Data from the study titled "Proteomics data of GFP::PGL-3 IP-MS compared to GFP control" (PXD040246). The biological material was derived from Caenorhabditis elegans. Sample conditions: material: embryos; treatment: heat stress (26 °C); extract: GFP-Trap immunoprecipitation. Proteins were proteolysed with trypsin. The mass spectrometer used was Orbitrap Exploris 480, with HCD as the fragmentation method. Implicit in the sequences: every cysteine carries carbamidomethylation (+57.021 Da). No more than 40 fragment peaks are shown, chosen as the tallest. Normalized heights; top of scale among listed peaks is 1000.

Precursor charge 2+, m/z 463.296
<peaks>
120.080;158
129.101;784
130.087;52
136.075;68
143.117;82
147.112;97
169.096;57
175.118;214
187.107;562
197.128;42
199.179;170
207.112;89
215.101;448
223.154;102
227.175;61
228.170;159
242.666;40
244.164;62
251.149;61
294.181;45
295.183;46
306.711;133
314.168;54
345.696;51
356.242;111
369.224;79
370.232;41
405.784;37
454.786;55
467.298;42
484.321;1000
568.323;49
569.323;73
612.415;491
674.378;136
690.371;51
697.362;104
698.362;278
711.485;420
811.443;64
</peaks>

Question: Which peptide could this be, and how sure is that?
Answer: DVVKPLVR
Est. probability: 98%
Alternatives: nothing close

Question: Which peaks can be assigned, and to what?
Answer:
175.12: y1
484.32: y4
242.67: y4^2+
612.42: y5
306.71: y5^2+
711.49: y6
356.24: y6^2+
405.78: y7^2+
215.10: b2
314.17: b3
467.30: y4-17
187.11: a2
228.17: int. VK

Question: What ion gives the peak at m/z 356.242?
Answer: The peak at m/z 356.242 comes from y6^2+, that is, the last 6 residues (VKPLVR), charge 2+.

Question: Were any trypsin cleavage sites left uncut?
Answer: Count: 0.

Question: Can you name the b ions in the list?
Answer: b2 and b3.

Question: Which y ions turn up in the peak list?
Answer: y1, y4, y5, y6 and y7.